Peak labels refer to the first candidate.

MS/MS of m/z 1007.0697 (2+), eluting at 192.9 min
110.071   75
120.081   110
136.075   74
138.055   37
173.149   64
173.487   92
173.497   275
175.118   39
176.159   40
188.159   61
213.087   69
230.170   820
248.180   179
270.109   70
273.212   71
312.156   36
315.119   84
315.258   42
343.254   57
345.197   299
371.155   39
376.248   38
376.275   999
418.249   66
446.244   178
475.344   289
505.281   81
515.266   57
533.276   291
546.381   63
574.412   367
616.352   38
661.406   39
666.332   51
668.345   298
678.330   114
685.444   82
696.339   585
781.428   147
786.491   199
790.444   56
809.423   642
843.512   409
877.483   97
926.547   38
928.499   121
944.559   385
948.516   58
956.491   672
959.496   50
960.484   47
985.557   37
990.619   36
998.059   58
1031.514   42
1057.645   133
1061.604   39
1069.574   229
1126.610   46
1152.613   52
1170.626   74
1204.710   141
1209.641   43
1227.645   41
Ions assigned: 120.081 Imm-F, 136.075 Imm-Y, 213.087 int. PD, 230.170 whole tag, 270.109 int. GPD, 312.156 int. PDV, 345.197 b1, 371.155 int. TGPD, 376.275 y1, 418.249 a2, 446.244 b2, 475.344 y2, 505.281 a3, 515.266 b3-18, 533.276 b3, 574.412 y3, 668.345 a4, 678.330 b4-18, 696.339 b4, 781.428 a5, 786.491 y5, 809.423 b5, 843.512 y6, 926.547 y7-18, 928.499 a6, 944.559 y7, 956.491 b6, 998.059 p-18^2, 1057.645 y8, 1069.574 b7, 1152.613 b8-18, 1170.626 b8, 1204.710 y9, 1209.641 b9-18, 1227.645 b9
Putative peptide: (+229.16)-DTSYLFITGPDVVK(+229.16)
Chance of being right: 0.99
Modified residues: a TMT 6/10/11-plex tag on the N-terminus and a TMT 6/10/11-plex tag on K14 | Formula: C88[13C]8H151N17[15N]2O27 | Monoisotopic mass: 2012.1236 Da | Explained intensity: 81% | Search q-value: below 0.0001 | Precursor neutral mass: 2012.125 Da

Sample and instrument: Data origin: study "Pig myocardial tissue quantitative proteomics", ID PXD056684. Source species: Sus scrofa domesticus. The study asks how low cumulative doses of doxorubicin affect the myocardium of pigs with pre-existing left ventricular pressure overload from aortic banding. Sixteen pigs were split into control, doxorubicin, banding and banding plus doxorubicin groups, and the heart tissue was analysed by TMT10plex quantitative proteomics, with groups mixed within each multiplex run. Experimental condition: strain: Large White; material: myocardial tissue. The peptides result from digestion with trypsin. Note that the data were acquired on Orbitrap Fusion with HCD fragmentation.